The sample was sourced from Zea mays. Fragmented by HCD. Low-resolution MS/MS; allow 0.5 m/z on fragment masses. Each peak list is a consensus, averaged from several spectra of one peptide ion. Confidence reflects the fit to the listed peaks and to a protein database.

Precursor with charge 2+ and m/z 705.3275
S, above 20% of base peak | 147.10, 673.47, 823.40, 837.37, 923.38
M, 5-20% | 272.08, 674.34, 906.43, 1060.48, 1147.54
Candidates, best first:
1. DM[Oxidation]SHTNSYGLIR, fairly high
Modified residues: oxidation on M2
Molecular formula: C58H92N18O21S
Theoretical neutral mass: 1408.6405 Da
Intensity explained: 36%
Residues whose order the peaks leave open: D1-M2, T5-R12
Peak identities:
| m/z | ion |
|---|---|
| 923.38 | y8 |
| 1060.48 | y9 |
| 1147.54 | y10 |
| 906.43 | y8-NH3 |